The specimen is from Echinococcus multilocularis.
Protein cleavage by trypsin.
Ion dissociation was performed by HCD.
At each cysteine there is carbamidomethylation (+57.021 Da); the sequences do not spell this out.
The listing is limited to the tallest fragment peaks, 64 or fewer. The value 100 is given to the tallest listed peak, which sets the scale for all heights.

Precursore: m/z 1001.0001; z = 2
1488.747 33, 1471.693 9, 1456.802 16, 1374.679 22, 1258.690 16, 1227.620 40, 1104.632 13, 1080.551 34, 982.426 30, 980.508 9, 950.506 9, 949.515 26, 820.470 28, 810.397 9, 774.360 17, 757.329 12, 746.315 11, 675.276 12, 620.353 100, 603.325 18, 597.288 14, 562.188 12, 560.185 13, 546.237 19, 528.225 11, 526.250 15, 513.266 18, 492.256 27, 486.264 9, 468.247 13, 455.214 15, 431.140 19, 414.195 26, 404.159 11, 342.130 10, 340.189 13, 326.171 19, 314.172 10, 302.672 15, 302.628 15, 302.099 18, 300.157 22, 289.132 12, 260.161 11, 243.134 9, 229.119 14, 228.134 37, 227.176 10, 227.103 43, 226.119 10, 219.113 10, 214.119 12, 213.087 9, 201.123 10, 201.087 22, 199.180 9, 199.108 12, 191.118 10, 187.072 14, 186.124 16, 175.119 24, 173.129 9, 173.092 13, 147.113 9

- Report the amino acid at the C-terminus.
  K (lysine).

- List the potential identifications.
  ADLNVNFFMESIPGYRK
Assignment confidence: firm
Not ruled out: none close

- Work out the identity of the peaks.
  y(1) (147.113) | y(5) (620.353) | y(7) (820.470) | y(8) (949.515) | y(9) (1080.551) | y(10) (1227.620) | y(11) (1374.679) | y(12) (1488.747) | b(2) (187.072) | b(3) (300.157) | b(4) (414.195) | b(5) (513.266) | y(5)-NH3 (603.325) | y(12)-NH3 (1471.693)